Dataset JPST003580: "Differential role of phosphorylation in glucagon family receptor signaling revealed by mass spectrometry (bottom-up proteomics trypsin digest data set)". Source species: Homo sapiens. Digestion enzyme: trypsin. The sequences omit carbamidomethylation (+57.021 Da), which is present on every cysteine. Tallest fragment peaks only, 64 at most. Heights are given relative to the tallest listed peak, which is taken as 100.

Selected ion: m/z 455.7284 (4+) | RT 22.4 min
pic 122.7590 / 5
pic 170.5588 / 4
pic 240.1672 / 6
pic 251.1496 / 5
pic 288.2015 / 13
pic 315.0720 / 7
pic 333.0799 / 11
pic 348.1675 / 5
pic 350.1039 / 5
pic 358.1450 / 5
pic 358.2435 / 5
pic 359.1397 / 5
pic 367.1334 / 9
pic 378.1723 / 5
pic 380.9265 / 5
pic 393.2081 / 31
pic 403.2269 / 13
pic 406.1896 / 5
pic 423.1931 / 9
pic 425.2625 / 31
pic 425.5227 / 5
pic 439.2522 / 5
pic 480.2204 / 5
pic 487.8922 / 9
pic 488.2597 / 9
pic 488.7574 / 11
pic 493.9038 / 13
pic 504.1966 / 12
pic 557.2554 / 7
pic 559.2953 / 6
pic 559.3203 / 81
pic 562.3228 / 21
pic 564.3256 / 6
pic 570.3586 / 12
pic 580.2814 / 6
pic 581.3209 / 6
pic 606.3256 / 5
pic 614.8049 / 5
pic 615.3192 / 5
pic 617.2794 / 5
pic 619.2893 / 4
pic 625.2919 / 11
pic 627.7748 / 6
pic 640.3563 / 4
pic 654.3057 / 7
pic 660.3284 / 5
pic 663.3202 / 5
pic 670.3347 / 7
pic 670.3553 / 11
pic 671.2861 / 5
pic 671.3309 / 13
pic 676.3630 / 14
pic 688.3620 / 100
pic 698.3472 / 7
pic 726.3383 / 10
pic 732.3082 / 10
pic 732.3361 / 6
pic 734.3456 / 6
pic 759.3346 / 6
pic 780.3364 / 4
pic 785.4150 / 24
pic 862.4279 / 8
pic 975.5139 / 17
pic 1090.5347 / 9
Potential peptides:
1. IDLHNHDLGENHHLR (prob. 0.99)
Bond coverage: 8 of 14
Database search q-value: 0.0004
From protein: Polypyrimidine tract-binding protein 1 (PTBP1, P26599)
Location: 535-549
Taxon: Homo sapiens
Neutral mass: 1818.884 Da
Peptide ends: one end was not made by the enzyme
Peaks accounted for: 288.2015 y2+; 425.2625 y3+; 562.3228 y4+; 676.3630 y5+; 862.4279 y7+; 975.5139 y8+; 488.2597 y8++; 1090.5347 y9+; 671.3309 y11++; 423.1931 b7++; 488.7574 y8++ isotope